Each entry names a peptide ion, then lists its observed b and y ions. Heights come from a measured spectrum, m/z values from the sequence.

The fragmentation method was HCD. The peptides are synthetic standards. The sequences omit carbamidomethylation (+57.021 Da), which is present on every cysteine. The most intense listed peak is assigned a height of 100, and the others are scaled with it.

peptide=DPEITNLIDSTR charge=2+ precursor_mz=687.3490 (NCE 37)
175.119 26 y1
213.087 42 b2
276.167 4 y2
342.130 91 b3
363.199 49 y3
455.214 5 b4
478.226 21 y4
556.261 3 b5
591.310 24 y5
704.394 15 y6
818.437 27 y7
919.484 100 y8
1032.568 36 y9
1161.611 16 y10

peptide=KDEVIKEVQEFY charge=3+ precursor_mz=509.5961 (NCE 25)
182.081 100 y1
244.129 3 b2
329.150 22 y2
357.213 3 b6 2+
373.172 3 b3
421.735 1 b7 2+
471.269 6 b8 2+
472.240 10 b4
535.298 13 b9 2+
577.808 1 y9 2+
585.324 38 b5
599.819 77 b10 2+
673.354 64 b11 2+
713.419 1 b6
941.530 1 b8

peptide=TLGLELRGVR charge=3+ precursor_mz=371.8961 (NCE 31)
175.119 7 y1
215.139 4 b2
300.701 13 y5 2+
331.209 3 y3
365.222 2 y6 2+
421.764 3 y7 2+
450.275 100 y8 2+
470.285 2 b9 2+
506.817 18 y9 2+

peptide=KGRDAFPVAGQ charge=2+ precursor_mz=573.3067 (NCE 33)
147.076 100 y1
204.098 52 y2
275.135 28 y3
338.182 10 b6 2+
342.225 2 b3
374.203 3 y4
386.709 34 b7 2+
436.243 36 b8 2+
457.252 6 b4
471.256 25 y5
471.761 30 b9 2+
500.272 14 b10 2+
528.289 4 b5
618.325 2 y6
675.357 38 b6
772.410 6 b7
871.478 35 b8
942.516 27 b9
999.537 23 b10
1017.511 6 y10